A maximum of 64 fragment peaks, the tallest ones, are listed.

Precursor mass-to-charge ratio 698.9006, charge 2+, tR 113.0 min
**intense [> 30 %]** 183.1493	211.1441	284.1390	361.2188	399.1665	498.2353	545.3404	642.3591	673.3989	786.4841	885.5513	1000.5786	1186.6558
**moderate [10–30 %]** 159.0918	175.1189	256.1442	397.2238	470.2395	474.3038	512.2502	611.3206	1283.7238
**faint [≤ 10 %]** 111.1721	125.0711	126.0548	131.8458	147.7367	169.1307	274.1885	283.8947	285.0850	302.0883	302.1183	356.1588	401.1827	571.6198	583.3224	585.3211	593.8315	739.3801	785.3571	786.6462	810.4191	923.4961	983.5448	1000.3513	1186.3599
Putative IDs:
- IPWDVLQAISVR, 99%
Modified residues: none
Elemental formula: C65H105N17O17
Precursor mass error: -0.6 ppm
Bond coverage: 11 of 11
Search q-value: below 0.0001
Organism: Liquorilactobacillus hordei
Measured neutral mass: 1395.787 Da
Interpreted peaks:
ion	m/z
y11^2	642.36
y9	1000.58
y7	786.48
y10	1186.66
int(PWD)	399.17
y6	673.40
y5	545.34
int(PW)	284.14
a2	183.15
y8	885.55
int(PWDV)	498.24
b2	211.14
y3	361.22
int(PW-CO)	256.14
b5	611.32
imm W	159.09
y4	474.30
b4	512.25
y1	175.12
b3	397.22
a5	583.32
int(WDV)	401.18
b8	923.50
int(PWDVLQ)	739.38
y2	274.19
y10^2	593.83
y10-NH3^2	585.32
y9-NH3	983.54

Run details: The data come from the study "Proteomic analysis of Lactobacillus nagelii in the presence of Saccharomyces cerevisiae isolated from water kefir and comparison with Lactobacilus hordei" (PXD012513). Experimental condition: organism: Liquorilactobacillus hordei; strain: TMW 1.1822; material: whole culture cells; treatment: none (single culture); time: 10 hour; medium: water kefir medium. The peptides come from proteins digested with trypsin. Acquisition details: instrument Q Exactive HF, fragmentation HCD.